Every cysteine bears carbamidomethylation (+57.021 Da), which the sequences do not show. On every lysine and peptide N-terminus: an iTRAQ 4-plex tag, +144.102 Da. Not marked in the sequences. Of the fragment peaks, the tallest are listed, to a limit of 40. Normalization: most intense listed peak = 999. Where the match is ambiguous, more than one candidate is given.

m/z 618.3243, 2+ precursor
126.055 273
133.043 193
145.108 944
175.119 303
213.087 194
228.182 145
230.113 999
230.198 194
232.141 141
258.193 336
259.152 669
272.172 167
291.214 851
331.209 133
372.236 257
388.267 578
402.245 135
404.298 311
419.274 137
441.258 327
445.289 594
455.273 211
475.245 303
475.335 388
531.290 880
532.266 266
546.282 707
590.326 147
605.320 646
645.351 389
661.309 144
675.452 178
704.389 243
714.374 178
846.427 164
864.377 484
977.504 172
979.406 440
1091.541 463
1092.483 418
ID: NLCVCGPK
Conf.: almost certain
Also possible: n/a
PTMs: only the fixed ones; Formula: C46[13C]6H90N14[15N]2O14S2; Intensity explained: 37%; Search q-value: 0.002; Protein's organism: Mus musculus; Cleavage: one end was not made by the enzyme; Order not fixed by the main ion series: none
Explained peaks: 133.043 [immonium C(cam)], 145.108 [cleaved tag], 259.152 [b1], 291.214 [y1], 372.236 [b2], 388.267 [y2], 445.289 [y3], 532.266 [b3], 605.320 [y4], 704.389 [y5], 977.504 [y7]

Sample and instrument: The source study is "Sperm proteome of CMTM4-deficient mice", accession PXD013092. Source organism: Mus musculus. Digestion: trypsin. The spectra were recorded on Q Exactive.